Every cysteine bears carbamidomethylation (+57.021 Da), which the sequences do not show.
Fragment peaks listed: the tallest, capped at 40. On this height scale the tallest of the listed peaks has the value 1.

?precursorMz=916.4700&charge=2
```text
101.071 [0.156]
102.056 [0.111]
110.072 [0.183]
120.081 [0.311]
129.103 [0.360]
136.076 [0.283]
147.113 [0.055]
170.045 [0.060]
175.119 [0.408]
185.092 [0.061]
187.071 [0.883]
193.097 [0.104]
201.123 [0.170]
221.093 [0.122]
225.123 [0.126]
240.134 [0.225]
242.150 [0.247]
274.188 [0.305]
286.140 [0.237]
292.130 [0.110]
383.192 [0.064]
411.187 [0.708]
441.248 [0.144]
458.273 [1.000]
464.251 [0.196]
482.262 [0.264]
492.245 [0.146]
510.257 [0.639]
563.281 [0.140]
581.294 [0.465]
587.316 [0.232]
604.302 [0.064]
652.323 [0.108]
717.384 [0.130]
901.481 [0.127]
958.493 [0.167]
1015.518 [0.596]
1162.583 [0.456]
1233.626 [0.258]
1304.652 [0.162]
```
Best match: QLGEVAAFGGSNIEPSVR with an M+1 precursor [probable, 85%]; another sequence or form [unlikely, 15%]
Molecular formula: C79H127N23O27
Intensity explained: 75%
Bond coverage: 11 of 17
Source protein: Utrophin (UTRN, P46939)
Residues: 3004-3021
Protein's organism: Homo sapiens
Observed mass: 1830.925 Da (M+1 peak)
Peaks accounted for:
y1+	175.12
y2+	274.19
y4+	458.27
y5+	587.32
y8+	901.48
y9+	958.49
y10+	1015.52
y11+	1162.58
y12+	1233.63
y13+	1304.65
b2+	242.15
y4-NH3+	441.25
b2-NH3+	225.12
b4-NH3+	411.19
b5-NH3+	510.26
b6-NH3+	581.29
b7-NH3+	652.32
a1+	101.07
int PS	185.09
int GE	187.07
int GEV	286.14
Imm-E	102.06
Imm-F	120.08

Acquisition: Sample: Homo sapiens. Cells fractionated into secreted, cytoplasmic and nuclear fractions; nuclear proteins digested; data-dependent bottom-up LC-MS/MS on Q Exactive Orbitrap; MaxQuant label-free quantification. Experimental condition: material: primary fibroblasts; treatment: untreated control; extract: nuclear protein fraction; method: LC-MS/MS Q Exactive, data-dependent, label-free. Peptides were produced with trypsin as the protease. Fragmentation used: HCD.